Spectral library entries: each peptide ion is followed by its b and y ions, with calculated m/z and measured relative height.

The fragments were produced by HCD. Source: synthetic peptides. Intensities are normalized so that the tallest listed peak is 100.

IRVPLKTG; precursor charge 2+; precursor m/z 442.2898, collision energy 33
177.087 60 y2
233.660 2 b4++
270.192 17 b2
305.182 10 y3
354.250 3 b6++
369.261 29 b3
404.774 46 b7++
466.314 4 b4
515.319 2 y5
579.398 100 b5
614.387 2 y6
707.493 84 b6

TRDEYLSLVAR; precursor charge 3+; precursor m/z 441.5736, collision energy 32
175.119 23 y1
246.156 19 y2
258.156 2 b2
345.224 58 y3
373.183 7 b3
433.206 3 b7++
458.309 32 y4
502.226 61 b4
545.341 100 y5
658.425 8 y6
665.289 79 b5
778.373 13 b6
865.405 9 b7

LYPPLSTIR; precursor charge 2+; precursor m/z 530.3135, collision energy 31
277.155 4 b2
343.713 15 y6++
392.240 100 y7++
476.283 3 y4
589.367 4 y5
686.420 22 y6
783.472 28 y7

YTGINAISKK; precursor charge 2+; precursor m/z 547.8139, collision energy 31
147.113 30 y1
265.118 39 b2
275.208 8 y2
322.140 9 b3
362.240 19 y3
415.758 25 y8++
435.224 3 b4
466.282 45 y9++
475.324 10 y4
546.361 12 y5
620.304 4 b6
660.404 42 y6
733.388 3 b7
773.488 8 y7
830.509 100 y8
931.557 29 y9
948.515 6 b9

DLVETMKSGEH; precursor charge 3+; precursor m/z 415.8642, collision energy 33
156.077 100 y1
229.118 25 b2
279.138 2 y5++
285.119 1 y2
342.141 4 y3
344.658 2 y6++
395.182 13 y7++
429.173 17 y4
459.703 10 y8++
509.237 13 y9++
557.268 12 y5
558.277 3 b5
688.308 7 y6
689.317 2 b6
789.356 12 y7
918.399 3 y8

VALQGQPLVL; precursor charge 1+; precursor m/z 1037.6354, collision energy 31
171.113 21 b2
231.170 21 y2
284.197 25 b3
412.255 36 b4
441.307 100 y4
469.277 45 b5
597.336 52 b6
694.388 11 b7
807.472 22 b8
906.541 10 b9

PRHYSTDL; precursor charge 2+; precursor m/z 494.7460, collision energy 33
132.102 30 y1
247.129 35 y2
254.161 37 b2
277.645 16 b4++
321.161 47 b5++
348.177 7 y3
371.685 13 b6++
391.220 56 b3
429.199 100 b7++
435.209 2 y4
554.283 47 b4
641.315 24 b5
735.331 3 y6
742.363 13 b6
857.390 52 b7
891.432 5 y7

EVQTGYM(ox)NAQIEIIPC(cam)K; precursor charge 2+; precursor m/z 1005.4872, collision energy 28
229.118 1 b2
307.143 5 y2
357.177 5 b3
404.196 100 y3
458.225 2 b4
515.246 1 b5
517.280 16 y4
630.364 3 y5
678.309 1 b6
759.407 8 y6
825.345 1 b7
827.402 3 y14++
872.491 4 y7
891.432 3 y15++
1000.550 4 y8
1010.425 2 b9
1071.587 3 y9
1138.483 2 b10
1185.630 4 y10
1251.567 3 b11
1332.665 5 y11
1380.610 2 b12
1493.694 3 b13
1495.728 2 y12
1552.750 5 y13
1606.778 2 b14
1653.797 3 y14